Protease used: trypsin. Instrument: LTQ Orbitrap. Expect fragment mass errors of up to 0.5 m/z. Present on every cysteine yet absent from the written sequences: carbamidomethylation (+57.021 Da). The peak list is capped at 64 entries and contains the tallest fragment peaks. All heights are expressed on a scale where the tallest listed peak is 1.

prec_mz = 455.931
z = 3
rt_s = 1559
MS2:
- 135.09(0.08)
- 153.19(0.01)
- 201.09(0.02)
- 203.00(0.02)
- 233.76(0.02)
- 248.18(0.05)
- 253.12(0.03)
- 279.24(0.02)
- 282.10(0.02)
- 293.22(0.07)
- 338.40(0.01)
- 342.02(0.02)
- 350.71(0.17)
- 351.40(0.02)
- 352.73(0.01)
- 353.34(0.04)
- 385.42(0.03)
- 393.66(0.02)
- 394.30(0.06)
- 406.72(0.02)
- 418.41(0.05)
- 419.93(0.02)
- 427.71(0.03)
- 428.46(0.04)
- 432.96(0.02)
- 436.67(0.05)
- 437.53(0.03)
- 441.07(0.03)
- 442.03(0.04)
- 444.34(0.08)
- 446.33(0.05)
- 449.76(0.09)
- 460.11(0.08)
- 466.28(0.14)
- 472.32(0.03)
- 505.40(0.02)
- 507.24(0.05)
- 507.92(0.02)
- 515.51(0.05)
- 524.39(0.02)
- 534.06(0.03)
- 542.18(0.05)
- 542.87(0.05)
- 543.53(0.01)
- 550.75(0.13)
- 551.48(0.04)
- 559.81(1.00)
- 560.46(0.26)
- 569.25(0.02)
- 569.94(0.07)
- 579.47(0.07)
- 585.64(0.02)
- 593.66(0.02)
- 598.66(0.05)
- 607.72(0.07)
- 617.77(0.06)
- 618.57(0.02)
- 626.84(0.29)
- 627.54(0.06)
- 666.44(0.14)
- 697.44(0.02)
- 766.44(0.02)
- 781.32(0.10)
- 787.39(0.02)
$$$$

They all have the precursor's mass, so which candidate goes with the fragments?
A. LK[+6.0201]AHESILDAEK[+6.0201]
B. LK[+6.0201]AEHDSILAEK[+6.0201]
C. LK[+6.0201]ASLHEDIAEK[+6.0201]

B (LK[+6.0201]AEHDSILAEK[+6.0201]). Tally of matched b and y ions: 15 for A, 21 for B and 14 for C.

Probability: 0.99
Fragment ions: 248.18 (b2), 350.71 (b6²⁺), 353.34 (y3), 394.30 (b7²⁺), 466.28 (y4), 524.39 (y9²⁺), 542.87 (b10²⁺), 550.75 (y10-H2O²⁺), 559.81 (y10²⁺), 579.47 (y5), 626.84 (y11²⁺), 666.44 (y6), 781.32 (y7)